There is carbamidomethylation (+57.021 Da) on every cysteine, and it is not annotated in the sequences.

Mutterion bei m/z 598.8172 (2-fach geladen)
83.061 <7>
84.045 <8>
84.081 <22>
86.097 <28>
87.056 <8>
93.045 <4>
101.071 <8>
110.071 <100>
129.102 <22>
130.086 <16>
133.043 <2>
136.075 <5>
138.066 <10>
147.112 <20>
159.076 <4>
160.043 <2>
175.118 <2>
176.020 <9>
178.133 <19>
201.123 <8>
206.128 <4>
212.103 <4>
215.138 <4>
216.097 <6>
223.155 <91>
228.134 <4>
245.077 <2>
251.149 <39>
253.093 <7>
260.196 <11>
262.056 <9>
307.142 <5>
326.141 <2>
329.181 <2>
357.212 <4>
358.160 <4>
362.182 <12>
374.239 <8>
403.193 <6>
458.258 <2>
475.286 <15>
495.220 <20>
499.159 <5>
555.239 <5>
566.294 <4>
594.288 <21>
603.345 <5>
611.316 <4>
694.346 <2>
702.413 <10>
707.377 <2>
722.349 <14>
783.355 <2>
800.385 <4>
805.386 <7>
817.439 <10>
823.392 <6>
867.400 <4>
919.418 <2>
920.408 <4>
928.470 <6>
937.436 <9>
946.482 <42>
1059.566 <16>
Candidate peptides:
#1 HIEDVQTNLK - 0.99
Chemical formula: C51H85N15O18; Share of listed intensity explained: 82%; Bond coverage: 9 of 9; Species: Mytilus edulis; Observed mass: 1195.620 Da; Residues the ladder does not order: none
Annotated peaks: immonium E-H2O = 84.045 | immonium K-NH3 = 84.081 | immonium L/I = 86.097 | immonium N = 87.056 | immonium Q = 101.071 | immonium H = 110.071 | y1-H2O = 129.102 | y1-NH3 = 130.086 | y1 = 147.112 | TN internal = 216.097 | a2 = 223.155 | VQ internal = 228.134 | ED internal = 245.077 | b2 = 251.149 | y2 = 260.196 | VQT internal = 329.181 | y3-NH3 = 357.212 | IED internal = 358.160 | b3-H2O = 362.182 | y3 = 374.239 | b7-H2O++ = 403.193 | y4-NH3 = 458.258 | y4 = 475.286 | b4 = 495.220 | a5 = 566.294 | b5 = 594.288 | y5 = 603.345 | a6 = 694.346 | y6 = 702.413 | b6 = 722.349 | b7-H2O = 805.386 | y7 = 817.439 | b7 = 823.392 | b8-H2O = 919.418 | b8-NH3 = 920.408 | y8-H2O = 928.470 | b8 = 937.436 | y8 = 946.482 | y9 = 1059.566

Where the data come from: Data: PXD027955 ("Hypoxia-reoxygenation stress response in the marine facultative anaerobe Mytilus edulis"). Organism: Mytilus edulis. The sample: material: digestive gland mitochondria; extract: phosphoprotein enrichment; treatment: normoxic control. Digestion enzyme: trypsin. The spectra were recorded on Q Exactive.